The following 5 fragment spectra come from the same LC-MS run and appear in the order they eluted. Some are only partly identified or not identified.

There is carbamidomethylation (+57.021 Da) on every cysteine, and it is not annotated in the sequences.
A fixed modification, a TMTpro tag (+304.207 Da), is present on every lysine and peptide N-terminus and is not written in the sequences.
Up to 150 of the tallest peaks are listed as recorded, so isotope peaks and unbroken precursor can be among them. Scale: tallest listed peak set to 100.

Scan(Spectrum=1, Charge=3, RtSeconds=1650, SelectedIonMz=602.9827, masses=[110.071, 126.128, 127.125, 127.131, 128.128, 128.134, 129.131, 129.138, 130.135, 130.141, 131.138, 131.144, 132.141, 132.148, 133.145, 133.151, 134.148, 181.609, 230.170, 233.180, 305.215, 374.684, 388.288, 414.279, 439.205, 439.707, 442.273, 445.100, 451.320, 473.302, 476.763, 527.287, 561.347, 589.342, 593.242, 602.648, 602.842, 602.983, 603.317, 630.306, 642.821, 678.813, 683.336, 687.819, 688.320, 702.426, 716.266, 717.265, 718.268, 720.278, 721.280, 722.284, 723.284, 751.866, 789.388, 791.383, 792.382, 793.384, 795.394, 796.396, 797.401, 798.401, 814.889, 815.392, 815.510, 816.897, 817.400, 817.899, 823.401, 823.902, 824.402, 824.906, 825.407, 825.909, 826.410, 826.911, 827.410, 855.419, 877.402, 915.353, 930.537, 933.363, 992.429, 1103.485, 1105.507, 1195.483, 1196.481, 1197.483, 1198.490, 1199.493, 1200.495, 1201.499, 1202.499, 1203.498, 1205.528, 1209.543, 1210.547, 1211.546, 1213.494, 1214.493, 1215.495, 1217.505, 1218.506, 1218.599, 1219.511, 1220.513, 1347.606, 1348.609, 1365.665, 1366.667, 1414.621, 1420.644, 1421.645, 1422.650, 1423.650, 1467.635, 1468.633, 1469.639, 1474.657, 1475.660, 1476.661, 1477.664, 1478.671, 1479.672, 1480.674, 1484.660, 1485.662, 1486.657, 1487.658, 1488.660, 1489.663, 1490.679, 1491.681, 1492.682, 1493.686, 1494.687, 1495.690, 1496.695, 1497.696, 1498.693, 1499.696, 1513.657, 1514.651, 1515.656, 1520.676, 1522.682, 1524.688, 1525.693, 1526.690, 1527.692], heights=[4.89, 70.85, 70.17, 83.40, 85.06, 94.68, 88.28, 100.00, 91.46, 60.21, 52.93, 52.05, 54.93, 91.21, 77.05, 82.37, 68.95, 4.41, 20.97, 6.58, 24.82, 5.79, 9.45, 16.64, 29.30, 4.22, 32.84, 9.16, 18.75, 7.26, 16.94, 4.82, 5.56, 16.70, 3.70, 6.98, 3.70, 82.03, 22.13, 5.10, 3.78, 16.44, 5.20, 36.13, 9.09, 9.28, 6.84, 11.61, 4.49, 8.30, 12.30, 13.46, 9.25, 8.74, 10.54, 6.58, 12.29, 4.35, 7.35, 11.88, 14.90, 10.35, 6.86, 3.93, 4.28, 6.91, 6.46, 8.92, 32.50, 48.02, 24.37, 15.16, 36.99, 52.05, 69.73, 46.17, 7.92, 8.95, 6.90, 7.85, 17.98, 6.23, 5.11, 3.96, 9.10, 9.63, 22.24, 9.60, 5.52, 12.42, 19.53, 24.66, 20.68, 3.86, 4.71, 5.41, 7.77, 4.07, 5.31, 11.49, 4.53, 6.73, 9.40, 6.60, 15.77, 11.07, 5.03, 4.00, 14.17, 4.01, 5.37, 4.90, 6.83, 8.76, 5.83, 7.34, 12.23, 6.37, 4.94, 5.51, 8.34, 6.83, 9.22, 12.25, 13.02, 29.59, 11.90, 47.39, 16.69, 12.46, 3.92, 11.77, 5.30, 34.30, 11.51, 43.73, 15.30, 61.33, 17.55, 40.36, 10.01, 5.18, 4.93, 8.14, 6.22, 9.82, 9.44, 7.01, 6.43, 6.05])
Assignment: HFILDECDK with a sodium ion in place of a proton (+21.982 Da) (unlocalised)
Est. probability: 90%
Protein's organism: Homo sapiens
Interpreted peaks: 110.071 = H immonium; 126.128 = reporter; 127.125 = reporter; 127.131 = reporter; 128.128 = reporter; 128.134 = reporter; 129.131 = reporter; 129.138 = reporter; 130.135 = reporter; 130.141 = reporter; 131.138 = reporter; 131.144 = reporter; 132.141 = reporter; 132.148 = reporter; 133.145 = reporter; 133.151 = reporter; 134.148 = reporter; 305.215 = cleaved tag; 414.279 = a1; 439.205 = y4²⁺; 439.707 = y4²⁺ 13C; 442.273 = b1; 451.320 = y1; 561.347 = a2; 589.342 = b2; 602.983 = precursor³⁺; 603.317 = precursor³⁺ 13C; 678.813 = b8²⁺; 683.336 = y8²⁺; 702.426 = b3; 815.510 = b4; 877.402 = y4; 930.537 = b5; 992.429 = y5; 1105.507 = y6; 1218.599 = y7; 1365.665 = y8; 1366.667 = y8 13C

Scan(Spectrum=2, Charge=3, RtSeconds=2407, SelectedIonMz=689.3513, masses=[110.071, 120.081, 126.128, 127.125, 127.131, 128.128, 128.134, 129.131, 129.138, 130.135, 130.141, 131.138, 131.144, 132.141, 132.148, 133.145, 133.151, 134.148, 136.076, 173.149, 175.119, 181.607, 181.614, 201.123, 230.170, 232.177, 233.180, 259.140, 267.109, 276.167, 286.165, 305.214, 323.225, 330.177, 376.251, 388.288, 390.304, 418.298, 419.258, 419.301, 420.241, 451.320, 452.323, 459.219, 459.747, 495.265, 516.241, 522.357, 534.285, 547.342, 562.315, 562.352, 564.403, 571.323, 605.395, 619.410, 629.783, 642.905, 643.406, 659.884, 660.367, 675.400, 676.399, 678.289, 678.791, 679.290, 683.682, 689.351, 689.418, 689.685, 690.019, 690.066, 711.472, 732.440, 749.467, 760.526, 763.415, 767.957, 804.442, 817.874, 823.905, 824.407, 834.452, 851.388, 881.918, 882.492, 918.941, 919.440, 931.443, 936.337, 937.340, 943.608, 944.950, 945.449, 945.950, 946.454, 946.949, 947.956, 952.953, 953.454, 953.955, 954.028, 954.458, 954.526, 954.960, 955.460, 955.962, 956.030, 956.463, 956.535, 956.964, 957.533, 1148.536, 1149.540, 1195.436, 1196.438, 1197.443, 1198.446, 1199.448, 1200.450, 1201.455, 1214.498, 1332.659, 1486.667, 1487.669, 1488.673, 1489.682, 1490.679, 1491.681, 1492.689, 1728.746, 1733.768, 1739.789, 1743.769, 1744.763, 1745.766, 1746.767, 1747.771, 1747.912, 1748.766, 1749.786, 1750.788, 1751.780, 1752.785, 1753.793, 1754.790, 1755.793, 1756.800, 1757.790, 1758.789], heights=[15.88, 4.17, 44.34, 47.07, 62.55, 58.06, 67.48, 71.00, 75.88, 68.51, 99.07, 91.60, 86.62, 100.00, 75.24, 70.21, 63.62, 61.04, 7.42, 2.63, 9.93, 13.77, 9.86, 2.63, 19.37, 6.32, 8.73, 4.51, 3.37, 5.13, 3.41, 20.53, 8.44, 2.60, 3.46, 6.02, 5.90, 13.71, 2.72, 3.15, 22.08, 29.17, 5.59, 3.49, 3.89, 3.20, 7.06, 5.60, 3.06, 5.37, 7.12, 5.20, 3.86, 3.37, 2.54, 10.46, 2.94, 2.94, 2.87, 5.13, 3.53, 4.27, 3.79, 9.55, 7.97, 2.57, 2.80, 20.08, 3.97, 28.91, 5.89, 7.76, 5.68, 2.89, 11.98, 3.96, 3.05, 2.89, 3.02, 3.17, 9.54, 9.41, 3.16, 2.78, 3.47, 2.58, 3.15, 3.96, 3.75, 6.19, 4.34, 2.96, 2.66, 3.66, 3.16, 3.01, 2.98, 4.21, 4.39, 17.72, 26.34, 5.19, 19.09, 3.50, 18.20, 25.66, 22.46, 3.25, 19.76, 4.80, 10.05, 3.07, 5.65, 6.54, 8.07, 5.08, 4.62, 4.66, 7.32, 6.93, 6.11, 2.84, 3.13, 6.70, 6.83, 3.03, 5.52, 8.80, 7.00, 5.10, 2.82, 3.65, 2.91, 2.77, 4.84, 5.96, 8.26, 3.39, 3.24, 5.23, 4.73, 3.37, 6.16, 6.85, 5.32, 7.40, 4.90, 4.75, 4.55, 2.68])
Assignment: DMGGYSTTTDFIK with a sodium ion in place of a proton (+21.982 Da); the site is not settled
Est. probability: 30%
Interpreted peaks: 120.081 = F immonium; 126.128 = reporter; 127.125 = reporter; 127.131 = reporter; 128.128 = reporter; 128.134 = reporter; 129.131 = reporter; 129.138 = reporter; 130.135 = reporter; 130.141 = reporter; 131.138 = reporter; 131.144 = reporter; 132.141 = reporter; 132.148 = reporter; 133.145 = reporter; 133.151 = reporter; 134.148 = reporter; 136.076 = Y immonium; 305.214 = cleaved tag; 420.241 = b1; 451.320 = y1; 452.323 = y1 13C; 564.403 = y2; 683.682 = precursor-NH3³⁺; 689.351 = precursor³⁺; 689.685 = precursor³⁺ 13C; 690.019 = precursor³⁺ 13C2; 711.472 = y3; 823.905 = y12²⁺; 824.407 = y12²⁺ 13C

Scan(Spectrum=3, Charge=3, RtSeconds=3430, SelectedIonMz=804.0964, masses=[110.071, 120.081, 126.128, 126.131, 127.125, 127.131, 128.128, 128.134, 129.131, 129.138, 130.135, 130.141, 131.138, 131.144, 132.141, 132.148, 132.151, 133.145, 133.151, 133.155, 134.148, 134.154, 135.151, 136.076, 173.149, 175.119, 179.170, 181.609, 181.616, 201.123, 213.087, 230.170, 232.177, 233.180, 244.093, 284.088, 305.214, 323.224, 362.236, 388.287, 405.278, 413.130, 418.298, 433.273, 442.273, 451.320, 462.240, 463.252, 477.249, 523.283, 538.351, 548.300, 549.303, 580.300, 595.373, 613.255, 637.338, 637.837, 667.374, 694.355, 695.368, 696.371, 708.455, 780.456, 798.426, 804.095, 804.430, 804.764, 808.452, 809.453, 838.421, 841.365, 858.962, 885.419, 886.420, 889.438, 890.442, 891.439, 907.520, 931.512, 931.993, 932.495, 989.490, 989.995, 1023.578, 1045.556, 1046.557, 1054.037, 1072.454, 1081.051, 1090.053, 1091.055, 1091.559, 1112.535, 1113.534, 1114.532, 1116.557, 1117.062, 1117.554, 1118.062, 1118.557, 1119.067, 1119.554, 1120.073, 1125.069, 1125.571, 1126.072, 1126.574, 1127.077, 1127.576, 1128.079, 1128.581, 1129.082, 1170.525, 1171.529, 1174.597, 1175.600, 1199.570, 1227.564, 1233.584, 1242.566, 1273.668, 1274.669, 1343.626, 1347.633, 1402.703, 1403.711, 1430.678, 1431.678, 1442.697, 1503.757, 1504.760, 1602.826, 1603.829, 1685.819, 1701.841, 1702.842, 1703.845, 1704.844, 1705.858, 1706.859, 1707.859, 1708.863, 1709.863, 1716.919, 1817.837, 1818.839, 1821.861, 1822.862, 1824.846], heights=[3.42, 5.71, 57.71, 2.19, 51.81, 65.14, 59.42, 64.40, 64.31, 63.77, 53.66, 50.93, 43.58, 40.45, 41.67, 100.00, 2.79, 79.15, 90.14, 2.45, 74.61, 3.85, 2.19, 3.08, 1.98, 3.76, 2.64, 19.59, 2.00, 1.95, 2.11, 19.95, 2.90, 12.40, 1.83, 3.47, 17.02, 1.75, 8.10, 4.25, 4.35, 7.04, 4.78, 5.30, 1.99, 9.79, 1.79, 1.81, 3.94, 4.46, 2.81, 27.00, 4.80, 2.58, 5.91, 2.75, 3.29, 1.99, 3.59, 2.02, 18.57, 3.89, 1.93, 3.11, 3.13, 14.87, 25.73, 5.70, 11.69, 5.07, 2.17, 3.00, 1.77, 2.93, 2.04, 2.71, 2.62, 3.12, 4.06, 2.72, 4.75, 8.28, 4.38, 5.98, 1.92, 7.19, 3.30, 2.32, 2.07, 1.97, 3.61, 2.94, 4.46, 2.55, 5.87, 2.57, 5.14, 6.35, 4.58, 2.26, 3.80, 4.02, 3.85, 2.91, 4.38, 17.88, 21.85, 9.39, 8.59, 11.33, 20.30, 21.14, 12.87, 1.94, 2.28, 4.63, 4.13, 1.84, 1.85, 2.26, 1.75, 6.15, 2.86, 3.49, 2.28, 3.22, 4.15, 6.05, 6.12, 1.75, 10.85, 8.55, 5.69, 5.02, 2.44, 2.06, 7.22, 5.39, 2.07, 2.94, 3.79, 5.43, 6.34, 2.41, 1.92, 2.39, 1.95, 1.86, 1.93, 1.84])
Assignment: unassigned

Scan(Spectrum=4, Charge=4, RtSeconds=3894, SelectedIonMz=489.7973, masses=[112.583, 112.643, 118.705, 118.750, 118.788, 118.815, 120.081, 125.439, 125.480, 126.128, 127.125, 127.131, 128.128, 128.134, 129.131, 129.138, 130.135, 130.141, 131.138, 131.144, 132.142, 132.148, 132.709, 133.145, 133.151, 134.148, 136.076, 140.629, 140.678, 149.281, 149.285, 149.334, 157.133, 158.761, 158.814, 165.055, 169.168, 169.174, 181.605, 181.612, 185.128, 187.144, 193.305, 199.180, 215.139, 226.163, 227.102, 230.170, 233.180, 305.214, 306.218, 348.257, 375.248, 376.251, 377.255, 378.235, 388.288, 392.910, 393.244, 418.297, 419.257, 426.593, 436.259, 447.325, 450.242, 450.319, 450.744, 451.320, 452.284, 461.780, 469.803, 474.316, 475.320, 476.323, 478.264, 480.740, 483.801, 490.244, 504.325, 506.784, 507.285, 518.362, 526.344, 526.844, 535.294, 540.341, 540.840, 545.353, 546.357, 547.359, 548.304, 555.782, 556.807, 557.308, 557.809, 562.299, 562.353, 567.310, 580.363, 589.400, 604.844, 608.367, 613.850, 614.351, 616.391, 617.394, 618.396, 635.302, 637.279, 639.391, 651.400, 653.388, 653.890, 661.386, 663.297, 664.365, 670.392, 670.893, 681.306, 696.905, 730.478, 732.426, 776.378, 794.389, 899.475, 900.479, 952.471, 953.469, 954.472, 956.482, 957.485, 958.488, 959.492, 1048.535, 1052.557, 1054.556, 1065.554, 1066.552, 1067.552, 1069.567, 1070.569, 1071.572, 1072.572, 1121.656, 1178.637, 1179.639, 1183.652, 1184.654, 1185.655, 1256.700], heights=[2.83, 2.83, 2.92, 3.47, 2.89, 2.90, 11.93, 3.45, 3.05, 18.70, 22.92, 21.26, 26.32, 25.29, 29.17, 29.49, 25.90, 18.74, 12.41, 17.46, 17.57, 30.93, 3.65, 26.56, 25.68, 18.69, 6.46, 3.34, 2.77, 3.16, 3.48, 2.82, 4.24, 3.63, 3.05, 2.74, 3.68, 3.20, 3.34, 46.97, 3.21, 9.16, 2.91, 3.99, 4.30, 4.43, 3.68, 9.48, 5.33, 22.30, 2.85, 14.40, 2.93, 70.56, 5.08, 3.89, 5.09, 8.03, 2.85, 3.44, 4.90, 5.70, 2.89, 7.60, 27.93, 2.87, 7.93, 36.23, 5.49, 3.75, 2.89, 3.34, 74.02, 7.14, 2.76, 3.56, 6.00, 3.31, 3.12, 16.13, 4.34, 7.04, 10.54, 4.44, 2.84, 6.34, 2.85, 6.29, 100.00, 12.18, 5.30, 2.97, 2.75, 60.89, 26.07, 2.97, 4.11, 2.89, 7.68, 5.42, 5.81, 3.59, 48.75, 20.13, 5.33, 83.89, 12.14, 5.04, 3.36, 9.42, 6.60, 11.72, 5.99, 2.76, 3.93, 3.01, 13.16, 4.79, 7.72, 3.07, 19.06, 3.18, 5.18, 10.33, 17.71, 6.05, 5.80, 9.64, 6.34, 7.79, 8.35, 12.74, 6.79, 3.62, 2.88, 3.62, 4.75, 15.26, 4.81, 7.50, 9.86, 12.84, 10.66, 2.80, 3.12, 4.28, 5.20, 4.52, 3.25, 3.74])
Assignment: AVAALLTIPEAEK, carrying a sodium ion in place of a proton (+21.982 Da) at an undetermined site
Est. probability: 90%
Protein's organism: Homo sapiens
Interpreted peaks: 126.128 = reporter; 127.125 = reporter; 127.131 = reporter; 128.128 = reporter; 128.134 = reporter; 129.131 = reporter; 129.138 = reporter; 130.135 = reporter; 130.141 = reporter; 131.138 = reporter; 131.144 = reporter; 132.142 = reporter; 132.148 = reporter; 133.145 = reporter; 133.151 = reporter; 134.148 = reporter; 157.133 = internal AL-CO; 185.128 = internal AL; 187.144 = internal LT-CO; 215.139 = internal LT; 226.163 = y1²⁺; 305.214 = cleaved tag; 306.218 = cleaved tag 13C; 348.257 = a1; 376.251 = b1; 377.255 = b1 13C; 447.325 = a2; 450.242 = y5²⁺; 450.744 = y5²⁺ 13C; 451.320 = y1; 475.320 = b2; 476.323 = b2 13C; 506.784 = y6²⁺; 507.285 = y6²⁺ 13C; 518.362 = a3; 546.357 = b3; 547.359 = b3 13C; 548.304 = y7-H2O²⁺; 557.308 = y7²⁺; 557.809 = y7²⁺ 13C; 562.353 = y2-H2O; 580.363 = y2; 589.400 = a4; 604.844 = y8-H2O²⁺; 613.850 = y8²⁺; 614.351 = y8²⁺ 13C; 617.394 = b4; 618.396 = b4 13C; 651.400 = y3; 661.386 = y9-H2O²⁺; 670.392 = y9²⁺; 670.893 = y9²⁺ 13C; 696.905 = y10-H2O²⁺; 730.478 = b5; 732.426 = y11-H2O²⁺; 899.475 = y5; 900.479 = y5 13C

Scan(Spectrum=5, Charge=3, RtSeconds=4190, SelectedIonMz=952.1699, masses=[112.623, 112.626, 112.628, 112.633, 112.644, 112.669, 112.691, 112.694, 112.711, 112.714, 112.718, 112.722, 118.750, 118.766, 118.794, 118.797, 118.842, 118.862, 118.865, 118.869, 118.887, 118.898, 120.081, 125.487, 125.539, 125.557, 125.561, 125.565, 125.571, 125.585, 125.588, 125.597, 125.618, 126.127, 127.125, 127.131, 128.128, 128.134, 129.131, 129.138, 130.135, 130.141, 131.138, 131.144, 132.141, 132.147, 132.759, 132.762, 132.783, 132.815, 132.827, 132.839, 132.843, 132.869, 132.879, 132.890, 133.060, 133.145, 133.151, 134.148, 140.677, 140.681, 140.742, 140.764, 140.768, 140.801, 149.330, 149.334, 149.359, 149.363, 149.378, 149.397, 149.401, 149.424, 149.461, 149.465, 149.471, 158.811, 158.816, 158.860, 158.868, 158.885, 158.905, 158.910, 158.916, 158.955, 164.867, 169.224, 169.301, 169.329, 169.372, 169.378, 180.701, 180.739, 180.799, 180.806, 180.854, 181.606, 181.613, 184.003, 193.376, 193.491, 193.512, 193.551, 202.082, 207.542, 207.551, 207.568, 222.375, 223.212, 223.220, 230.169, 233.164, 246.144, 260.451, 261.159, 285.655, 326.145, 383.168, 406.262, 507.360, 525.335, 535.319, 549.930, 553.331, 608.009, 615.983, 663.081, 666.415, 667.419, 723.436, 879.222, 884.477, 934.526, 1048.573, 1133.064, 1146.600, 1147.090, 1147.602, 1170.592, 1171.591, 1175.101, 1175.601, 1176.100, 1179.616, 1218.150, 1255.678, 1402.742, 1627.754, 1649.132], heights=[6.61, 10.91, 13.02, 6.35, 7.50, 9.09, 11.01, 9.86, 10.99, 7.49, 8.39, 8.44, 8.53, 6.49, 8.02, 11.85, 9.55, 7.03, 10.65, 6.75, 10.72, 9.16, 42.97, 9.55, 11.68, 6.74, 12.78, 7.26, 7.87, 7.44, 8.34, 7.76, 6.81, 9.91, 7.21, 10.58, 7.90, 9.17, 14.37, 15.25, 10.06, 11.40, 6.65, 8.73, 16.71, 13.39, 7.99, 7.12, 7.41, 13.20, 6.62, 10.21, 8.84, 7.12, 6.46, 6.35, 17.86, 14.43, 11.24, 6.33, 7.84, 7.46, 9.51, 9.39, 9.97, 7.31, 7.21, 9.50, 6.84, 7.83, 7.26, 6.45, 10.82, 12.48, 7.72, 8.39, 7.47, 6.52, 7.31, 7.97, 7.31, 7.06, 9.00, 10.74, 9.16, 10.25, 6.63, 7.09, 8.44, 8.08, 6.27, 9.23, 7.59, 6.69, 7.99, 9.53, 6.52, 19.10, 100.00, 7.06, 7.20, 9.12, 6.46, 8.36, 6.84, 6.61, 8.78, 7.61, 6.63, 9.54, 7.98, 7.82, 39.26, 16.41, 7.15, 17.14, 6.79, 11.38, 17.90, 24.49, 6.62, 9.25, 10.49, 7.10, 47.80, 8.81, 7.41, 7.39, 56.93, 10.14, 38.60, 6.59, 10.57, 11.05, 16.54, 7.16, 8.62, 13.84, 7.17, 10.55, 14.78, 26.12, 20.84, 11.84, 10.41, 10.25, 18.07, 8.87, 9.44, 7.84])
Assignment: TFIGPGGNMPGYLRPETAQGIFLN
Est. probability: 90%
Elemental formula: C124[13C]7H201N31[15N]2O36S
Explained intensity: 32%
Protein's organism: Homo sapiens
Interpreted peaks: 120.081 = F immonium; 126.127 = reporter; 127.125 = reporter; 127.131 = reporter; 128.128 = reporter; 128.134 = reporter; 129.131 = reporter; 129.138 = reporter; 130.135 = reporter; 130.141 = reporter; 131.138 = reporter; 131.144 = reporter; 132.141 = reporter; 132.147 = reporter; 133.145 = reporter; 133.151 = reporter; 134.148 = reporter; 246.144 = y2; 326.145 = internal PGGN; 406.262 = b1; 525.335 = a2; 535.319 = b2-H2O; 553.331 = b2; 666.415 = b3; 667.419 = b3 13C; 723.436 = b4; 934.526 = b7; 1048.573 = b8; 1146.600 = b19²⁺; 1175.101 = b20²⁺; 1175.601 = b20²⁺ 13C; 1176.100 = b20²⁺ 13C2; 1179.616 = b9

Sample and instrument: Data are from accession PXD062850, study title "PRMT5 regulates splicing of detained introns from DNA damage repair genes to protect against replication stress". organism=Homo sapiens. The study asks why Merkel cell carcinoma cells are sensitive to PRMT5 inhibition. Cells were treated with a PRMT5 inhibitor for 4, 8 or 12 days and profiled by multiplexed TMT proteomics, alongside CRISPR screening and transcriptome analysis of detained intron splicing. Sample details: material: Merkel cell carcinoma cells. Digestion protease: trypsin. Spectra were acquired by HCD fragmentation; the instrument was Orbitrap Eclipse.